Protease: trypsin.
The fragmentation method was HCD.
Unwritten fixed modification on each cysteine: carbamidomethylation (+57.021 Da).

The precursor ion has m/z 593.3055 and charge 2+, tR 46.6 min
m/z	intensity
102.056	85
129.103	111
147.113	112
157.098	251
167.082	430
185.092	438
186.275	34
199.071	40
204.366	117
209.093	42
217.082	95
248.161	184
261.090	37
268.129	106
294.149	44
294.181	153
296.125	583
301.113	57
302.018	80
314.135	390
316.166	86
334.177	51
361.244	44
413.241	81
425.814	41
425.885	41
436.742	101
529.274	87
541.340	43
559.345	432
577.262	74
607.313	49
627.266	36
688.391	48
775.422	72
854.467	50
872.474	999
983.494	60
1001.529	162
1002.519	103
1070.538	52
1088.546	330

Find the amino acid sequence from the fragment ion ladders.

Converting the precursor at m/z 593.3055 (2+) to neutral mass gives 1184.596 Da.

y ladder (C-terminus first), start = water + proton (19.018):
y1 147.113: +128.095 = K
y2 248.161: +101.048 = T
y3 361.244: +113.083 = L/I
y5 559.345: +198.101 = possibly P + T
y6 688.391: +129.046 = E
y7 775.422: +87.031 = S
y8 872.474: +97.052 = P
y9 1001.529: +129.055 = E
y10 1088.546: +87.017 = S
Step from the final y ion to the whole peptide (MH+): 97.06 = P

b ladder (N-terminus first), start = proton (1.007):
b2 185.092: +184.085 = possibly P + S
b3 314.135: +129.043 = E
b 627.266: +313.131 = an unread stretch

So far the sequence reads PSEPSE[gap 198.101]LTK, with masses in place of the unread parts. L = Leu or Ile.

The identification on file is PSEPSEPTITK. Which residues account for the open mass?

198.101 = PT (calculated 198.100)
Peptide mass: 1184.592 Da (calculated).

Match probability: 99%
Fragment annotation:
- 147.11: y(1)+
- 248.16: y(2)+
- 361.24: y(3)+
- 559.35: y(5)+
- 688.39: y(6)+
- 775.42: y(7)+
- 872.47: y(8)+
- 436.74: y(8)++
- 1001.53: y(9)+
- 1088.55: y(10)+
- 185.09: b(2)+
- 314.14: b(3)+
- 627.27: b(6)+
- 129.10: y(1)-H2O+
- 541.34: y(5)-H2O+
- 854.47: y(8)-H2O+
- 983.49: y(9)-H2O+
- 1070.54: y(10)-H2O+
- 167.08: b(2)-H2O+
- 296.13: b(3)-H2O+
- 157.10: a(2)+
- 199.07: int(SE-H2O)
- 217.08: int(SE)
- 413.24: int(PTIT)
- 102.06: immonium E